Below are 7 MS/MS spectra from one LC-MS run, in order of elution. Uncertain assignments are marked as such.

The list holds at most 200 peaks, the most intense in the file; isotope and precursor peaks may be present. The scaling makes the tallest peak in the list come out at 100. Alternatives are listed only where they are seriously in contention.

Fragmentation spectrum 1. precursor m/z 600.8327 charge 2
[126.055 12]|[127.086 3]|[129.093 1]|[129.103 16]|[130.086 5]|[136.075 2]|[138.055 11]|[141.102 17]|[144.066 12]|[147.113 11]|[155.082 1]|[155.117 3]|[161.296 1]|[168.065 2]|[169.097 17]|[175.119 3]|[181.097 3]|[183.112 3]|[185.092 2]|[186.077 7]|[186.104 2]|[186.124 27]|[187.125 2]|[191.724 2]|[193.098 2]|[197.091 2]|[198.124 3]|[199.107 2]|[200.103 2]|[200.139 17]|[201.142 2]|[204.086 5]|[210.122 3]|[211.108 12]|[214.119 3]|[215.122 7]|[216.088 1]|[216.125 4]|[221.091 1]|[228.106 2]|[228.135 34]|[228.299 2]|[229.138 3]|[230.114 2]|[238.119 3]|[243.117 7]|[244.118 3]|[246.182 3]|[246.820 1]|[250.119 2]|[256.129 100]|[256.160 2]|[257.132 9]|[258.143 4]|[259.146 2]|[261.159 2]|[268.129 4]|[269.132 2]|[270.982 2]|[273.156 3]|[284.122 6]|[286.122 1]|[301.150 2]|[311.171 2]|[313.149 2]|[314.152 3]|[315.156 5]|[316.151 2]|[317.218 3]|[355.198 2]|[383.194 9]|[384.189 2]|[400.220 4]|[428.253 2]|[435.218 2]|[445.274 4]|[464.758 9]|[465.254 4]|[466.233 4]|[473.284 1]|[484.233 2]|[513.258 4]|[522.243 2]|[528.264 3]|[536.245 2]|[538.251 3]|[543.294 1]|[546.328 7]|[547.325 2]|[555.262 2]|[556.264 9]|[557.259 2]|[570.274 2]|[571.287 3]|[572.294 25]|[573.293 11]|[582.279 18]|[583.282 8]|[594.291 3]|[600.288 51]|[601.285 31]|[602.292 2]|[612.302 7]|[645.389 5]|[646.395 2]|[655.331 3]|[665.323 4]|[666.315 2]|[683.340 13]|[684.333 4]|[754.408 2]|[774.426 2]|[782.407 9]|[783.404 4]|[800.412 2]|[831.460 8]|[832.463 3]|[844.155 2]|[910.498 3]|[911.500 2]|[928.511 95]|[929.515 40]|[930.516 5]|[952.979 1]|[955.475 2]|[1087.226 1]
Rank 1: SK[Carbamidomethyl]PGEVTQAVK
Match probability: 55%
Not ruled out: [Carbamidomethyl]-SKPGEVTQAVK, probability 20%
Same sequence; the site is what is uncertain.
Neutral mass: 1199.651 Da
Assignments for the first candidate:
147.113,y1
246.182,y2
317.218,y3
445.274,y4
546.328,y5
645.389,y6
774.426,y7
831.460,y8
928.511,y9
464.758,y9^2
273.156,b2
556.264,b5
655.331,b6
955.475,b9
129.103,y1-18
130.086,y1-17
428.253,y4-17
910.498,y9-18
256.129,b2-17
538.251,b5-18
284.122,PGE internal
301.150,TQA internal
383.194,PGEV internal
400.220,VTQA internal
612.302,PGEVTQ internal
257.132,b2-17 isotope
646.395,y6 isotope
832.463,y8 isotope
911.500,y9-18 isotope
929.515,y9 isotope
930.516,y9 2nd isotope

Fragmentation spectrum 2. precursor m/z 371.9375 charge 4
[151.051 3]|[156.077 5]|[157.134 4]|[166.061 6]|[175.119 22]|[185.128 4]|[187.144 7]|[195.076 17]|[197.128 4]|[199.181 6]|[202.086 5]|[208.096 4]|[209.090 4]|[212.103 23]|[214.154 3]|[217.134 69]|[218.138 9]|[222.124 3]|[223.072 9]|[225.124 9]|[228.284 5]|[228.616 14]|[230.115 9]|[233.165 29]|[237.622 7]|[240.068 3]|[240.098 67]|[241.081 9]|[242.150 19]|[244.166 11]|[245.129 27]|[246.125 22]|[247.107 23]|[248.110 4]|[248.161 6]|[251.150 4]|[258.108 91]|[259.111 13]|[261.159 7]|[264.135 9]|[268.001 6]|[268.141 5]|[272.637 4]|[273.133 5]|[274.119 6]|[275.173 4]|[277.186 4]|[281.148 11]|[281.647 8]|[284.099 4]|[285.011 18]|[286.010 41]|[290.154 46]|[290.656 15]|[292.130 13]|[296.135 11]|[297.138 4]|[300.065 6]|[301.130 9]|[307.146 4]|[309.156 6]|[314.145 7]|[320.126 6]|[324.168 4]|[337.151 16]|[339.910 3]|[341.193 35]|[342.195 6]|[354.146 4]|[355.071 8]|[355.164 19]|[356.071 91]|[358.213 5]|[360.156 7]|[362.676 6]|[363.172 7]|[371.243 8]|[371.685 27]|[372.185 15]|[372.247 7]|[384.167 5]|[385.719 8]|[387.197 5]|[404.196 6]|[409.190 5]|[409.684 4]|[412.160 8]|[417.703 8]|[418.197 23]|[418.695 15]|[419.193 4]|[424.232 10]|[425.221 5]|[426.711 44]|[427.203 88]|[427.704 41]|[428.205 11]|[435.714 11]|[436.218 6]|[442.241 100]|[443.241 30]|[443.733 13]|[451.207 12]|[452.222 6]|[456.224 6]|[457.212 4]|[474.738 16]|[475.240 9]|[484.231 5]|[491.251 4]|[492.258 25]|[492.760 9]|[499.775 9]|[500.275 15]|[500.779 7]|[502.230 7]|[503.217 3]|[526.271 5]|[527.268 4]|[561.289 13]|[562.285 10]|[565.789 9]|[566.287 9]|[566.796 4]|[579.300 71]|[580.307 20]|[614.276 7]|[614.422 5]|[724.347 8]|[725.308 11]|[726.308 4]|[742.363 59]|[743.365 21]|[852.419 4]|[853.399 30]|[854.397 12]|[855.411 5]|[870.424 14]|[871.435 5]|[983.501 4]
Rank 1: EQPFLQYHTH[Carbamidomethyl]K
Match probability: 65%
Not ruled out: EQPFLQYHTHK[Carbamidomethyl], probability 10%
Same sequence; the site is what is uncertain.
Neutral mass: 1483.721 Da
Assignments for the first candidate:
341.193,y2
442.241,y3
579.300,y4
290.154,y4^2
742.363,y5
870.424,y6
435.714,y6^2
983.501,y7
492.258,y7^2
565.789,y8^2
258.108,b2
355.164,b3
502.230,b4
324.168,y2-17
424.232,y3-18
561.289,y4-18
281.148,y4-18^2
724.347,y5-18
362.676,y5-18^2
363.172,y5-17^2
852.419,y6-18
853.399,y6-17
426.711,y6-18^2
427.203,y6-17^2
240.098,b2-18
241.081,b2-17
337.151,b3-18
230.115,a2
214.154,LQ-28 internal
217.134,PF-28 internal
233.165,FL-28 internal
242.150,LQ internal
245.129,PF internal
261.159,FL internal
264.135,QY-28 internal
268.141,TH[Carbamidomethyl]-28 internal
273.133,YH-28 internal
292.130,QY internal
296.135,TH[Carbamidomethyl] internal
301.130,YH internal
358.213,PFL internal
218.138,PF-28 internal isotope
259.111,b2 isotope
290.656,y4^2 isotope
297.138,TH[Carbamidomethyl] internal isotope
342.195,y2 isotope
427.704,y6-17^2 isotope
428.205,y6-17^2 2nd isotope
436.218,y6^2 isotope
443.241,y3 isotope
492.760,y7^2 isotope
566.287,y8^2 isotope
580.307,y4 isotope
743.365,y5 isotope
854.397,y6-17 isotope
871.435,y6 isotope

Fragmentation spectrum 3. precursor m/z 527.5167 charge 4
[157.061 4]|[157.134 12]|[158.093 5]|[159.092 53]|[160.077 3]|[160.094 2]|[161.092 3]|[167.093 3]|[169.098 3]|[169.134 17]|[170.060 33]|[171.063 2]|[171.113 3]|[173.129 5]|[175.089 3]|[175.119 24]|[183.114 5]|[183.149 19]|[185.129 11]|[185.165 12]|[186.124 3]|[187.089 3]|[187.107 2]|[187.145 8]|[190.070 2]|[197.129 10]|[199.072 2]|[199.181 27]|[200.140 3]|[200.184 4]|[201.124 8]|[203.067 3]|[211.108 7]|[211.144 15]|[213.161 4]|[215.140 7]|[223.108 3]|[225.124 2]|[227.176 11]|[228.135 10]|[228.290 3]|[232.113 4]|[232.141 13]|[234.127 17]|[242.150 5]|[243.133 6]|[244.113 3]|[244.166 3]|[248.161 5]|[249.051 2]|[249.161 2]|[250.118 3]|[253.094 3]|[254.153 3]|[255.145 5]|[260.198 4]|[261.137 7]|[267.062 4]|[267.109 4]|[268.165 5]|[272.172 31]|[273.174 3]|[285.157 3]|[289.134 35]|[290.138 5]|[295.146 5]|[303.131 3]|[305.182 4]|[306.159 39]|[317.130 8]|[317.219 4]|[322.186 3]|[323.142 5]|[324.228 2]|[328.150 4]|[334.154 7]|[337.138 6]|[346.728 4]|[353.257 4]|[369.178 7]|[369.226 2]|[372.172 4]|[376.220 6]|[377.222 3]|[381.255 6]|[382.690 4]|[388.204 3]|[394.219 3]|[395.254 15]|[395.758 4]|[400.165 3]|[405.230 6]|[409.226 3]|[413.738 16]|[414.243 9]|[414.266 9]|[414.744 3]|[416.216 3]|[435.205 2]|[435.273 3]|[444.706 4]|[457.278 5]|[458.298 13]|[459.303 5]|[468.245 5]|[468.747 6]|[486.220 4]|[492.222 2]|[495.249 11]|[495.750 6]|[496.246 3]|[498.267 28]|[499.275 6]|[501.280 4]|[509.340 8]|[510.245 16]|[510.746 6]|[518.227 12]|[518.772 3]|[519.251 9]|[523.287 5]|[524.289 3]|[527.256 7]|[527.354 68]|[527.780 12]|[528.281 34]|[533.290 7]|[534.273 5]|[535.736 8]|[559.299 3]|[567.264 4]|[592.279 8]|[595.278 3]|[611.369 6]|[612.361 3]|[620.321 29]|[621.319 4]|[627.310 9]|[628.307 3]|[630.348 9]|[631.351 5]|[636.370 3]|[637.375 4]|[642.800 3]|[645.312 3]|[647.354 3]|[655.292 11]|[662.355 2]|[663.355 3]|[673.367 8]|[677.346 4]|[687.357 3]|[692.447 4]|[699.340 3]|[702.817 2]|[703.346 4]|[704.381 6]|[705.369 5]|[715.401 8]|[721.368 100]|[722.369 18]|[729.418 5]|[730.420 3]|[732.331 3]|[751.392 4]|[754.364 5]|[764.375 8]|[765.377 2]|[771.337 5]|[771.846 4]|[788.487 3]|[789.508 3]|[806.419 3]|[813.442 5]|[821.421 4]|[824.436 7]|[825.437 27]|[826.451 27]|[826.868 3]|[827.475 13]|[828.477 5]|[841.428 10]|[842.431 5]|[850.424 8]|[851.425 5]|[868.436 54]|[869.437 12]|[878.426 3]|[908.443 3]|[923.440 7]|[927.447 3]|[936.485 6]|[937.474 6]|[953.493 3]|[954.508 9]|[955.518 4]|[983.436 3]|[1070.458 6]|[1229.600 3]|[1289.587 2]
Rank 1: LPLLQHDGFSAYHEPEPR as its M+1 isotope
Match probability: 90%
Not ruled out: none
Explained intensity: 11%; Bond coverage: 10 of 17; Neutral mass: 2106.038 Da (M+1 peak); Residues whose order the peaks leave open: L1-P2, L4-Q5, G8-Y12, P15-E16
Assignments:
175.119,y1
272.172,y2
498.267,y4
627.310,y5
764.375,y6
382.690,y6^2
1289.587,y11
702.817,y12^2
771.337,y13^2
211.144,b2
324.228,b3
158.093,y1-17
255.145,y2-17
183.149,a2
273.174,y2 isotope
499.275,y4 isotope
765.377,y6 isotope

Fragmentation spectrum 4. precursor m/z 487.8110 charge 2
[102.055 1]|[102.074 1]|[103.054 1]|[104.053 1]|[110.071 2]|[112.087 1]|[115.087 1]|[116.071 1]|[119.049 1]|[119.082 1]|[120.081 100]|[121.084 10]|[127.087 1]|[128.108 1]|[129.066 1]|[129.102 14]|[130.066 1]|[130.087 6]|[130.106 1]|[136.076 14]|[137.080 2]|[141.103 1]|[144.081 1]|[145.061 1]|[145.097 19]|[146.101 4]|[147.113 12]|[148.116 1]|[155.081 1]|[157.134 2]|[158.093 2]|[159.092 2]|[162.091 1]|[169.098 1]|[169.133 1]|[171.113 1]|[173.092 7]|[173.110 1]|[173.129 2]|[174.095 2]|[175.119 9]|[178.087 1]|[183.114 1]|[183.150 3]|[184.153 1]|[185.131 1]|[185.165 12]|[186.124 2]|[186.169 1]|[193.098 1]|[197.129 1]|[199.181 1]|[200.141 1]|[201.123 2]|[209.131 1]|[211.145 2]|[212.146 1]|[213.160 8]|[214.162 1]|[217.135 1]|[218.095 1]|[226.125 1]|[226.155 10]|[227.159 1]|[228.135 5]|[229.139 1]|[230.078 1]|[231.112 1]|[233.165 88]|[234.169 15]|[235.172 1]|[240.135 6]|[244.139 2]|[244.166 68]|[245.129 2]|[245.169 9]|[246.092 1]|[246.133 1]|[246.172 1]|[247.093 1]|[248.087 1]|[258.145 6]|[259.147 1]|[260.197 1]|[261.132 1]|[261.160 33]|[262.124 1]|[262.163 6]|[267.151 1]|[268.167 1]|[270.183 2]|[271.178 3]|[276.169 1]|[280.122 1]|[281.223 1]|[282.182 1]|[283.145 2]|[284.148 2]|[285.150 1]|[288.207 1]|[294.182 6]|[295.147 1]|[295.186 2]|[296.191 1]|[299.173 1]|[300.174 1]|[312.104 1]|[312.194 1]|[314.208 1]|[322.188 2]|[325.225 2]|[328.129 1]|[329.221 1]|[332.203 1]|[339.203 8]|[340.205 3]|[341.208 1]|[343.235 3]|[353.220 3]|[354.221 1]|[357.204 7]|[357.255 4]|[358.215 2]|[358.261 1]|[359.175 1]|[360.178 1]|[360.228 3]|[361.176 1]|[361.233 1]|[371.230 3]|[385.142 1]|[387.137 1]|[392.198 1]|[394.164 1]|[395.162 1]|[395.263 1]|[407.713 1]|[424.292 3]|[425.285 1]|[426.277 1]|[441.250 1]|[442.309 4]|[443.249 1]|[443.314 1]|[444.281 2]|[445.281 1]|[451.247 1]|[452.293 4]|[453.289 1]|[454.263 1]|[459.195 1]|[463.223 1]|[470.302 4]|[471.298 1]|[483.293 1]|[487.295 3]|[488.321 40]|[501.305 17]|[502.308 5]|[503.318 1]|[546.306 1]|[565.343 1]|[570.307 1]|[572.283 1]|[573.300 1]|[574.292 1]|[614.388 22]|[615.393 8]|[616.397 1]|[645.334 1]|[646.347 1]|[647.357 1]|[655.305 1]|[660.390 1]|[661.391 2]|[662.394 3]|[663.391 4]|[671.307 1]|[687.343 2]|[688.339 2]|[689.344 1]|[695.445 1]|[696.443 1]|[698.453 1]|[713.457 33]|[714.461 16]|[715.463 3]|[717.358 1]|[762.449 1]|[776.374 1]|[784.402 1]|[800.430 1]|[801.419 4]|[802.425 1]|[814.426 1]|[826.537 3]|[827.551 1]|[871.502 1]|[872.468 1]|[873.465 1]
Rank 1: FIVLGSLPK as its M+1 isotope
Match probability: 99%
Not ruled out: none
Explained intensity: 65%; Bond coverage: 7 of 8; Neutral mass: 973.607 Da (M+1 peak); Residues whose order the peaks leave open: S6-L7
Assignments:
147.113,y1
244.166,y2
444.281,y4
501.305,y5
614.388,y6
713.457,y7
826.537,y8
261.160,b2
360.228,b3
129.102,y1-18
130.087,y1-17
226.155,y2-18
426.277,y4-18
483.293,y5-18
695.445,y7-18
233.165,a2
145.061,GS internal
171.113,LG internal
173.129,SL-28 internal
183.114,SL-18 internal
183.150,LP-28 internal
185.165,IV-28 internal
201.123,SL internal
211.145,LP internal
213.160,IV internal
240.135,LGS-18 internal
258.145,LGS internal
270.183,VLG internal
371.230,LGSL internal
120.081,Imm-F
121.084,Imm-F isotope
130.106,y1-18 isotope
148.116,y1 isotope
184.153,LP-28 internal isotope
186.169,IV-28 internal isotope
214.162,IV internal isotope
227.159,y2-18 isotope
234.169,a2 isotope
235.172,a2 2nd isotope
245.169,y2 isotope
246.172,y2 2nd isotope
259.147,LGS internal isotope
262.163,b2 isotope
361.233,b3 isotope
445.281,y4 isotope
502.308,y5 isotope
615.393,y6 isotope
616.397,y6 2nd isotope
696.443,y7-18 isotope
714.461,y7 isotope
715.463,y7 2nd isotope

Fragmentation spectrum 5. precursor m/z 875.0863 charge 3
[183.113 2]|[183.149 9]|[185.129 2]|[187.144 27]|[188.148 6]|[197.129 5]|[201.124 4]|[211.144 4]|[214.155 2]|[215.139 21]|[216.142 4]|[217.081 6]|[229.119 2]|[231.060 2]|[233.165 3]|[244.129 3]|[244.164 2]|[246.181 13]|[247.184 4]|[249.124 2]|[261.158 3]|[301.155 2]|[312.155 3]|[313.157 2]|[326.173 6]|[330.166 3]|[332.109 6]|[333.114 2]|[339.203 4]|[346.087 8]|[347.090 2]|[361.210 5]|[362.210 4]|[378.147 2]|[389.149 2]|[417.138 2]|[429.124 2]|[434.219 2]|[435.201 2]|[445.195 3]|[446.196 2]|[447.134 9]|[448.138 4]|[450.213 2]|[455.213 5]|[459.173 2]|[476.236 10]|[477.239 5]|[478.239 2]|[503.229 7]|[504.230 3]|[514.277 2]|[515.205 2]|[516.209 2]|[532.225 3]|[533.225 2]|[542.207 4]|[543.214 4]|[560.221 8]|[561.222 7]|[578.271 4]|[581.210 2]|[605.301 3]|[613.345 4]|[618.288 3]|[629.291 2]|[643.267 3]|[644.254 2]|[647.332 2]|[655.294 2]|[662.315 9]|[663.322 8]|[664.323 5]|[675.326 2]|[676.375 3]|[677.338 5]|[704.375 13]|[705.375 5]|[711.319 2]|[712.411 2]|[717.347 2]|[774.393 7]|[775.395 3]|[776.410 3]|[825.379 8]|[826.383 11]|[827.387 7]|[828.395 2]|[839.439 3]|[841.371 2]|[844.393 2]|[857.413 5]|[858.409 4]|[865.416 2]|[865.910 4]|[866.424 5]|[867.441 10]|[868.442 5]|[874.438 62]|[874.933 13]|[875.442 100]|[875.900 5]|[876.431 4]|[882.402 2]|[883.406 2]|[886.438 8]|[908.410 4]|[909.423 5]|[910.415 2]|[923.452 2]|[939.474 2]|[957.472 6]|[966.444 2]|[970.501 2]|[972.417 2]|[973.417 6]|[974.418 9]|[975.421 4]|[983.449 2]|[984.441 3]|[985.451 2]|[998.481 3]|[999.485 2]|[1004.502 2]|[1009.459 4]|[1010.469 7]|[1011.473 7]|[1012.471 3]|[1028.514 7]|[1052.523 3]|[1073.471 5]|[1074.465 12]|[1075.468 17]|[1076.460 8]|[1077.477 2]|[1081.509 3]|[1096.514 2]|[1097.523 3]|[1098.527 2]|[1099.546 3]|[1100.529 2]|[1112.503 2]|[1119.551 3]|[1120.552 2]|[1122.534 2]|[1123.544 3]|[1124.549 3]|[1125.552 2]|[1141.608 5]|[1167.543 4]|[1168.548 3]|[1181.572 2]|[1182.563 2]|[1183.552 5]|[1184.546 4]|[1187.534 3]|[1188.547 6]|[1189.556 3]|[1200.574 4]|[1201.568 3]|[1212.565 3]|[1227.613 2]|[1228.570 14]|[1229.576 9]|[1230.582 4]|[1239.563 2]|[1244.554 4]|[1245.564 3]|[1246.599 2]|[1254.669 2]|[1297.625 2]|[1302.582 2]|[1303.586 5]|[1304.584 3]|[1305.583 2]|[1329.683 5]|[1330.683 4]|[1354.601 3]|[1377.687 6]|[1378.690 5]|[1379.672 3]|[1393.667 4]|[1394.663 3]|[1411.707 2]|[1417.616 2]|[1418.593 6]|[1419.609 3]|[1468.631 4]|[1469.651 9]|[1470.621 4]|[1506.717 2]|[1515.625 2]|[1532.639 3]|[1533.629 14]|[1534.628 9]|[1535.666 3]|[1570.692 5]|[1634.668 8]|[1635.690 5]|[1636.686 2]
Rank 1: RGYEVVYMTEPIDEYVVQQM[Oxidation]R as its M+2 isotope
Match probability: 90%
Not ruled out: none
Explained intensity: 14%; Bond coverage: 12 of 20; Neutral mass: 2622.237 Da (M+2 peak); Residues whose order the peaks leave open: R1-V5, P11-I12, D13-E14, Q19-R21
Assignments:
450.213,y3
578.271,y4
677.338,y5
776.410,y6
939.474,y7
1183.552,y9
1393.667,y11
605.301,b5
704.375,b6
867.441,b7
434.219,b7^2
998.481,b8
1099.546,b9
1228.570,b10
514.277,y4-64
613.345,y5-64
712.411,y6-64
1119.551,y9-64
1329.683,y11-64
1081.509,b9-18
676.375,a6
839.439,a7
1200.574,a10
705.375,b6 isotope
868.442,b7 isotope
999.485,b8 isotope
1120.552,y9-64 isotope
1184.546,y9 isotope
1201.568,a10 isotope
1229.576,b10 isotope
1230.582,b10 2nd isotope
1330.683,y11-64 isotope
1394.663,y11 isotope

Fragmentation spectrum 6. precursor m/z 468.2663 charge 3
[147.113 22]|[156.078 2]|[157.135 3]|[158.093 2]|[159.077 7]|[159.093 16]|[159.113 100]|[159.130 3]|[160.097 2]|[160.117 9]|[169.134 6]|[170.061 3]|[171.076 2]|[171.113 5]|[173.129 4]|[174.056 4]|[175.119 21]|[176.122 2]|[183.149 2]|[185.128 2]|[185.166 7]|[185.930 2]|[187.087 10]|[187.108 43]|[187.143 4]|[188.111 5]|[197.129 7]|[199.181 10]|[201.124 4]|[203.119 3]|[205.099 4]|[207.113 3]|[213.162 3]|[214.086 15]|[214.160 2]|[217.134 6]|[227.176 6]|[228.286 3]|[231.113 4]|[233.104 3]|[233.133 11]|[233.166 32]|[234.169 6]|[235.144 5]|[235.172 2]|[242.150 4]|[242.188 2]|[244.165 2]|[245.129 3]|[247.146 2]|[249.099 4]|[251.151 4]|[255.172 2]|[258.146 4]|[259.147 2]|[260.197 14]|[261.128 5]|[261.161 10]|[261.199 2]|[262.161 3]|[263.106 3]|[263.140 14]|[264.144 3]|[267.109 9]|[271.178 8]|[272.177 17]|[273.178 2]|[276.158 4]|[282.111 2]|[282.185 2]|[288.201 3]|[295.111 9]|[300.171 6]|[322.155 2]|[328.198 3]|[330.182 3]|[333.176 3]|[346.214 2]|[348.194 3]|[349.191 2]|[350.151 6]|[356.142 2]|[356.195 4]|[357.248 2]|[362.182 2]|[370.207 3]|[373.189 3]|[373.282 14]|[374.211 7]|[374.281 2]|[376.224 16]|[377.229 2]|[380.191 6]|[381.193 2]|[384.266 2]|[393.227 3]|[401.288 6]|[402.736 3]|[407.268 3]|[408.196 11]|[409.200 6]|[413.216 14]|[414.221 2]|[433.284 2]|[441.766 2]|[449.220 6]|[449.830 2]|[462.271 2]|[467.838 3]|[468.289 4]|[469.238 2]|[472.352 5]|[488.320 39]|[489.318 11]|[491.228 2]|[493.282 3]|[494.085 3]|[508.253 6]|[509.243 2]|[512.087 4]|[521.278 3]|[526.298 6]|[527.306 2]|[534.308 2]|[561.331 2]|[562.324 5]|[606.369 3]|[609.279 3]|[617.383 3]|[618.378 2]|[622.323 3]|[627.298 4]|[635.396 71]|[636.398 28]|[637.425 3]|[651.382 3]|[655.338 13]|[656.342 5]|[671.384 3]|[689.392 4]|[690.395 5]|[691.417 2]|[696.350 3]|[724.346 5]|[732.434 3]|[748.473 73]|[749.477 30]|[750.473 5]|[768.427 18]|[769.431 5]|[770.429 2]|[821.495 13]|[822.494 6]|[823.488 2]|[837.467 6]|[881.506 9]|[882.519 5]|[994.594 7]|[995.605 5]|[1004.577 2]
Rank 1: LFM[Oxidation]LLLELHEK as its M+1 isotope
Match probability: 99%
Not ruled out: none
Explained intensity: 17%; Bond coverage: 9 of 10; Neutral mass: 1401.777 Da (M+1 peak); Residues whose order the peaks leave open: L1-F2
Assignments:
147.113,y1
276.158,y2
413.216,y3
207.113,y3^2
526.298,y4
655.338,y5
768.427,y6
881.506,y7
994.594,y8
261.161,b2
408.196,b3
521.278,b4
258.146,y2-18
562.324,y9-18^2
233.166,a2
493.282,a4
234.169,a2 isotope
235.172,a2 2nd isotope
409.200,b3 isotope
414.221,y3 isotope
527.306,y4 isotope
656.342,y5 isotope
769.431,y6 isotope
770.429,y6 2nd isotope
995.605,y8 isotope

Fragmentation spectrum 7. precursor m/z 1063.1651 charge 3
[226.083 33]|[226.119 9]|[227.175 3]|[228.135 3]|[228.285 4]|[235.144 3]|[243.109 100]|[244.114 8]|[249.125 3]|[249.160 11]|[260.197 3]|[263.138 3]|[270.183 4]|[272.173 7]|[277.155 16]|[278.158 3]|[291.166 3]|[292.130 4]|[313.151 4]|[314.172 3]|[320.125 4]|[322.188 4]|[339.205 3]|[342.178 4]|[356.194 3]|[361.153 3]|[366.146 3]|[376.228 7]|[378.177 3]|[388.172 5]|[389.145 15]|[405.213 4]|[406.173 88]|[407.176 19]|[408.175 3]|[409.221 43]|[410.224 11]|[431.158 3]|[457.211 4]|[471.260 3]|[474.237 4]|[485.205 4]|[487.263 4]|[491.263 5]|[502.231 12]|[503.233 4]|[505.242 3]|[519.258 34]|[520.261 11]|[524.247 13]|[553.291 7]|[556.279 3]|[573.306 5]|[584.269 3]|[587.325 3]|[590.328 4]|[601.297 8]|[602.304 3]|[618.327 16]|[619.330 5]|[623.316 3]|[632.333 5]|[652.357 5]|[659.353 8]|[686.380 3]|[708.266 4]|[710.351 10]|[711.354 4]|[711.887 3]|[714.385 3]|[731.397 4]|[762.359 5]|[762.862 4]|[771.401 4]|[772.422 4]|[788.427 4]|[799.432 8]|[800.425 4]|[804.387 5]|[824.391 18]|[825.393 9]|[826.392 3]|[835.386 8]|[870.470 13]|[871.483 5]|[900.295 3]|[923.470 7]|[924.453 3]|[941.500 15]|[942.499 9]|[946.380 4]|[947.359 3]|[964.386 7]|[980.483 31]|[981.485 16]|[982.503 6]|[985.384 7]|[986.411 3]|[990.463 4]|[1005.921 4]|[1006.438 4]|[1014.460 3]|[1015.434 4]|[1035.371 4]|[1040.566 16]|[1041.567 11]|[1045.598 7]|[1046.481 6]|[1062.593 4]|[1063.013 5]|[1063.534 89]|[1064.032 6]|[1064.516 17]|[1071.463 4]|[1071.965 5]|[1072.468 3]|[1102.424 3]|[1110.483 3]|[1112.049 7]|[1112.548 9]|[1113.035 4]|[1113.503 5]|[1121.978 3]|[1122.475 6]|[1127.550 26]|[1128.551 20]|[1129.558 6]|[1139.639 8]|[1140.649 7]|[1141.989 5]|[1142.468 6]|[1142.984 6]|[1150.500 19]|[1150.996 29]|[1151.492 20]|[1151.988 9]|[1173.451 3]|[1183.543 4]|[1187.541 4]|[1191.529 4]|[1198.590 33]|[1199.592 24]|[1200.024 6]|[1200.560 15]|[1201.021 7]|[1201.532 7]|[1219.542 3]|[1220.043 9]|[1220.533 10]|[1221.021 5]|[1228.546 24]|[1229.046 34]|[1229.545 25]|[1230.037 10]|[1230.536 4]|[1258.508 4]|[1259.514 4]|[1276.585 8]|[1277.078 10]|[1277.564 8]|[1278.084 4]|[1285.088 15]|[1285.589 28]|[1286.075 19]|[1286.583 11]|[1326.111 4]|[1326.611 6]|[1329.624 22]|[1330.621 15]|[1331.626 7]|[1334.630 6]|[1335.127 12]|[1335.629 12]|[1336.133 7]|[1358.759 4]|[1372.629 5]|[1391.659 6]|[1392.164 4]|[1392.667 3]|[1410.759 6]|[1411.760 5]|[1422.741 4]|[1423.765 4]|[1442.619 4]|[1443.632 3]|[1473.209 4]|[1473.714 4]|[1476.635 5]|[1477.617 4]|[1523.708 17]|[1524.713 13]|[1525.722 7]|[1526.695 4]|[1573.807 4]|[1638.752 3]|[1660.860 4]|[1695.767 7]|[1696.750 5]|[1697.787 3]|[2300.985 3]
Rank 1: EFGDC[Carbamidomethyl]VQQPQSSYSYGDVVVAAFVSGHPR as its M+1 isotope
Match probability: 90%
Not ruled out: none
Explained intensity: 10%; Bond coverage: 13 of 28; Neutral mass: 3186.473 Da (M+1 peak); Residues whose order the peaks leave open: E1-V6, P9-Y13, G16-V18, S25-H27, P28-R29
Assignments:
272.173,y2
553.291,y5
652.357,y6
799.432,y7
870.470,y8
941.500,y9
471.260,y9^2
1040.566,y10
1139.639,y11
1410.759,y14
1573.807,y15
1660.860,y16
1112.049,y21^2
708.266,b6
964.386,b8
431.158,b4-18
946.380,b8-18
947.359,b8-17
1258.508,b11-18
249.125,a2
942.499,y9 isotope
1041.567,y10 isotope
1112.548,y21^2 isotope
1140.649,y11 isotope
1259.514,b11-18 isotope
1411.760,y14 isotope

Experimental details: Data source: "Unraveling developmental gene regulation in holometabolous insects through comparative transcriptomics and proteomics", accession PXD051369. This sample is of Bombyx mori origin. Experimental condition: material: whole animal; time: egg, freshly laid (white); stage: egg. Peptides were produced with trypsin as the protease. Measured on Orbitrap Exploris 480 (HCD).